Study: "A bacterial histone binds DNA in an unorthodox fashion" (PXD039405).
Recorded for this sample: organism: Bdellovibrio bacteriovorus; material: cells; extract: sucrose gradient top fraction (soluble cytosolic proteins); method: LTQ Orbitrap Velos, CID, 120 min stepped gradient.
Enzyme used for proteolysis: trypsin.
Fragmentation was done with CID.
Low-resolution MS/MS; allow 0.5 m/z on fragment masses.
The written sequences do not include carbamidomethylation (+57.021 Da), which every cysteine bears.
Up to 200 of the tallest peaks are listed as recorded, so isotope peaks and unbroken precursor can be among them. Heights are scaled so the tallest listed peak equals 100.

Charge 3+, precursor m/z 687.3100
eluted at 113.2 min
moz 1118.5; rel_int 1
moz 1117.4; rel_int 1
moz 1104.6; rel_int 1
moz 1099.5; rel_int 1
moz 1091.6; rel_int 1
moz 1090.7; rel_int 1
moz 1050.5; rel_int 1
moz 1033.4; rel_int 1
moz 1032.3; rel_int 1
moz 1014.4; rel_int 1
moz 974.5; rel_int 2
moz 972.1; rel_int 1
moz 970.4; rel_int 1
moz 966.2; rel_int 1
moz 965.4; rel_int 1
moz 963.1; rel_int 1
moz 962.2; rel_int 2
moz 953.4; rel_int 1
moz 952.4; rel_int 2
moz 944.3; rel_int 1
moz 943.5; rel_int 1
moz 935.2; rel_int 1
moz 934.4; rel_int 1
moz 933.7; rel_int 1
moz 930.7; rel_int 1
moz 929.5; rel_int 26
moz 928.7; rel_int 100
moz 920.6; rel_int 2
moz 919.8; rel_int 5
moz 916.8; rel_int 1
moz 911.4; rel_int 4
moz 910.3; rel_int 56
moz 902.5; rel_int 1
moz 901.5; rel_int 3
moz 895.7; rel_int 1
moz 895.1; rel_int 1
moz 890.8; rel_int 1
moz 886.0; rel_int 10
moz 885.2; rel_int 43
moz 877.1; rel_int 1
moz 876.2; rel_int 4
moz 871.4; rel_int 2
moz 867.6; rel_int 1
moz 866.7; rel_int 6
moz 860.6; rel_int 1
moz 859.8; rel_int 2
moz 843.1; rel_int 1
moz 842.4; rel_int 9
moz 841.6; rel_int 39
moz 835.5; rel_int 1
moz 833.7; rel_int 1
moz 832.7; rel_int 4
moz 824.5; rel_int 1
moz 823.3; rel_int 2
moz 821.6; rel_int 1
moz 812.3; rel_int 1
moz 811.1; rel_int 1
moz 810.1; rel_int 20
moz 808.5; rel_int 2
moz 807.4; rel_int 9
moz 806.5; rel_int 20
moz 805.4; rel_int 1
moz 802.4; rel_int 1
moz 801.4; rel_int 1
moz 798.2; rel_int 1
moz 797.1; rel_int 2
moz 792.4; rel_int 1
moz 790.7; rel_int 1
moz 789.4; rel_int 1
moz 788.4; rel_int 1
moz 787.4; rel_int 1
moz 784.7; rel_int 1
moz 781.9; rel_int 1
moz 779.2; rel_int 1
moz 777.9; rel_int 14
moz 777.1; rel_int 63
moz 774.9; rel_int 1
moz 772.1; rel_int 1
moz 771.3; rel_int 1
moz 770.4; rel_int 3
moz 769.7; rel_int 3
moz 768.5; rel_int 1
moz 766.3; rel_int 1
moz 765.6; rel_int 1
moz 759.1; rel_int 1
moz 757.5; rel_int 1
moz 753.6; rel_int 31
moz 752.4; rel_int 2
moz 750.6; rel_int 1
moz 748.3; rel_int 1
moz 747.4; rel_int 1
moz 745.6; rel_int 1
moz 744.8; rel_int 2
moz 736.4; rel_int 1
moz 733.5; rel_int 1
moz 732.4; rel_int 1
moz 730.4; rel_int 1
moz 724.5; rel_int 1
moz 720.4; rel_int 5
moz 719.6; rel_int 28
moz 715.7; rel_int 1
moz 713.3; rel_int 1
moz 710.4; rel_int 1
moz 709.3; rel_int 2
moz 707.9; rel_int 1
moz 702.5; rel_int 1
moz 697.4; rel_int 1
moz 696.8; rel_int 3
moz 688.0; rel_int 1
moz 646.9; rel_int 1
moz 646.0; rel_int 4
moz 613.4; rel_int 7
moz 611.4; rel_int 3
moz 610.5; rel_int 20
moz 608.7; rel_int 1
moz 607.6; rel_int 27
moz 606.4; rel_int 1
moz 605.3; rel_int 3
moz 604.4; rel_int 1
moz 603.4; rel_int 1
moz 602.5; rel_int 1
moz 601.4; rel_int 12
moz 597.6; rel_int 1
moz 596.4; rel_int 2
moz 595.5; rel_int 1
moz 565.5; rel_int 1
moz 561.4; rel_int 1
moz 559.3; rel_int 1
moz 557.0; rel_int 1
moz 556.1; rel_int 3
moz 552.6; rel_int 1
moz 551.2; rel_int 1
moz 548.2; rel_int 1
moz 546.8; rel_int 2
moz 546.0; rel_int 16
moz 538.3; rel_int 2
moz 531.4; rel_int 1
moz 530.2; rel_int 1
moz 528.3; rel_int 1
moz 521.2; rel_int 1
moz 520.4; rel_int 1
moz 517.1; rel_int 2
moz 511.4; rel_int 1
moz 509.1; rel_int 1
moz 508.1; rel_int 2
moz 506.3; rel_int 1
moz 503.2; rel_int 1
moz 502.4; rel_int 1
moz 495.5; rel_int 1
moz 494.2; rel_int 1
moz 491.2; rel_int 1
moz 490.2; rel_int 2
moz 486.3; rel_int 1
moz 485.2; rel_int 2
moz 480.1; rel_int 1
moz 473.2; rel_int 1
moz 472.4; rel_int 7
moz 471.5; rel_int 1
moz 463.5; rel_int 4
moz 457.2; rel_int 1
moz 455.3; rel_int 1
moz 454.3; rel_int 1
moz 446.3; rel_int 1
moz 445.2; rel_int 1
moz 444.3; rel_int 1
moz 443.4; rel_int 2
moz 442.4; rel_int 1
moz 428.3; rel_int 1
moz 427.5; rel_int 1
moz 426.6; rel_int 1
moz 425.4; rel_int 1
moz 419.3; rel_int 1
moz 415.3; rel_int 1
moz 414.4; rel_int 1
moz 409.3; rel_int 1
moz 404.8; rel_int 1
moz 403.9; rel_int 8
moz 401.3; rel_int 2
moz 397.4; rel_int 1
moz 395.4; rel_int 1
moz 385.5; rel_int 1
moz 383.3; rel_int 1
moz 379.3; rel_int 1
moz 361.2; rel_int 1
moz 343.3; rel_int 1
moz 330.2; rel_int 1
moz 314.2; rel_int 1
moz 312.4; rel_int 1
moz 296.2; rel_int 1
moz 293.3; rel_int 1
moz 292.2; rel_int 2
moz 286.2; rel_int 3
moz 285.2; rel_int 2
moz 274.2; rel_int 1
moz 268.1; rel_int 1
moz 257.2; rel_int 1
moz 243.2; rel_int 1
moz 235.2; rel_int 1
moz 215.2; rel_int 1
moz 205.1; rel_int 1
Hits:
  GFSSEDFAEFHPGGSLGYR | very strong
Mods: none | Calculated monoisotopic mass: 2058.9072 Da | Error: +0.5 ppm | Share of listed intensity explained: 49% | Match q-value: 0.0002 | From protein: D-arabinose 5-phosphate isomerase (B9G79_14465, A0A1Z3NB16) | Protein positions: 175-193 | Observed mass: 2058.908 Da | Order not shown by the fragments: G1-F2, E5-D6, G13-R19
Fragment assignments: 403.9 (y8^2), 472.4 (y9^2), 546.0 (y10^2), 601.4 (y11-18^2), 605.3 (b6-18), 606.4 (b6-18 iso1), 610.5 (y11^2), 646.0 (y12^2), 709.3 (y7), 710.4 (y7 iso1), 719.6 (y13^2), 752.4 (b7-18), 770.4 (b7), 771.3 (b7 iso1), 777.1 (y14^2 or b15^2), 806.5 (y8), 807.4 (y8 iso1), 841.6 (y15^2), 885.2 (y16^2), 928.7 (y17^2), 952.4 (b9-18), 953.4 (b9-18 iso1)